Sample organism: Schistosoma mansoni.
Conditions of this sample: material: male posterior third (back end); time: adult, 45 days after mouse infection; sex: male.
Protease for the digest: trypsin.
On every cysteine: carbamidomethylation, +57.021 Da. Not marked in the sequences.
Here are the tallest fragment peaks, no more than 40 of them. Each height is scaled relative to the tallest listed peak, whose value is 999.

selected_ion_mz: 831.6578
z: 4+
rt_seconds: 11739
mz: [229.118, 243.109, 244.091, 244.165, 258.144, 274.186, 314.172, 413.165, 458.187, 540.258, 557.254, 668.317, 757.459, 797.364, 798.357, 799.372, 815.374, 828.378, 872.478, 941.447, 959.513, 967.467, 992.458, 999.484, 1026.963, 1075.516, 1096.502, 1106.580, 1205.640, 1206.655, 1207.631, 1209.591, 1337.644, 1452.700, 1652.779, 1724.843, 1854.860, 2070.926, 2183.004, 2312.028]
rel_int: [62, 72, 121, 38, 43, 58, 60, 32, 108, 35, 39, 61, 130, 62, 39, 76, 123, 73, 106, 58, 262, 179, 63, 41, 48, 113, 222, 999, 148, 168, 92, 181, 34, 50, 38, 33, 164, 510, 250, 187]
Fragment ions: 1096.502 y9; 1209.591 y10; 967.467 y8; 815.374 b9; 1075.516 y31^3; 243.109 internal AGGG; 797.364 y6; 668.317 y5; 314.172 internal EIA; 1452.700 y12; 258.144 internal SVA; 999.484 b11; 1652.779 y14; 540.258 y4
Best hit: VIAGGGACEIACALSVAAEADKIEGLEQYAMR (90%)
Molecular formula: C140H231N39O48S3
Calculated monoisotopic mass: 3322.5996 Da
Error: +0.8 ppm
Matched intensity: 25%
Protein: T-complex protein 1 subunit epsilon (G4VF75)
Protein's organism: Schistosoma mansoni
Probably mixed in: DVNQVFSDIQELVR (2+), giving 274.186 y2; 757.459 y6; 872.478 y7; 959.513 y8; 1106.580 y9